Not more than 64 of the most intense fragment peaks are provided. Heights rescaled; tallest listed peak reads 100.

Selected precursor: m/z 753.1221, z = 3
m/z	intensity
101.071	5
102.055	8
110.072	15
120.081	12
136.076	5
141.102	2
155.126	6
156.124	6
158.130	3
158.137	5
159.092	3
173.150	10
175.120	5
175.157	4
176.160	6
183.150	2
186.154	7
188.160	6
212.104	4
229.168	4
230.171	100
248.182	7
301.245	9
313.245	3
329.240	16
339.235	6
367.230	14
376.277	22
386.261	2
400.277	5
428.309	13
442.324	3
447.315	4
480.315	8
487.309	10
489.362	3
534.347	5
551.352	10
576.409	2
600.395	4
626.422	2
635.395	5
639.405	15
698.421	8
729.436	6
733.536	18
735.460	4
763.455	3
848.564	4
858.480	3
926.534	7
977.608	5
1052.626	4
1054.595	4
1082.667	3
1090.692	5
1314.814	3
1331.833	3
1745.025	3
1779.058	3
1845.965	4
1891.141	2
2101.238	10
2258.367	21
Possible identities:
- [TMT6plex]-HLAFIDQLIEDK[TMT6plex]K[TMT6plex] (secure)
PTMs: a TMT 6/10/11-plex tag on the N-terminus, a TMT 6/10/11-plex tag on K12 and a TMT 6/10/11-plex tag on K13; Calculated monoisotopic mass: 2256.3450 Da; Mass error: -0.3 ppm; Backbone bonds with an ion: 11 of 12; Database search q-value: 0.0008; Organism: Homo sapiens; Measured neutral mass: 2256.344 Da; Residues whose order the peaks leave open: I5-D6
Fragment assignments:
230.171: whole tag
376.277: y1
733.536: y2
110.072: imm(H)
367.230: b1
120.081: imm(F)
551.352: b3
480.315: b2
698.421: b4
102.055: imm(E)
926.534: b6
339.235: a1
977.608: y4
1090.692: y5
101.071: imm(Q)
1054.595: b7
848.564: y3
1331.833: y7
1314.814: y7-NH3
1891.141: y12

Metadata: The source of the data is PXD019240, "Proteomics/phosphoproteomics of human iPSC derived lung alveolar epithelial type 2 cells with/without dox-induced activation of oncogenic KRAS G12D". The sample is from Homo sapiens. Recorded for this sample: strain: iPSC line with NKX2-1 GFP and SFTPC tdTomato reporters; material: iPSC-derived alveolar epithelial type 2 cells; genotype: doxycycline-inducible KRAS G12D in AAVS1; extract: whole proteome; tmt mix: doxycycline vs vehicle. Cleavage enzyme: trypsin. The instrument in this experiment was Q Exactive HF-X. Multiply charged fragments may be listed at their singly charged m/z, since the data were charge-deconvoluted.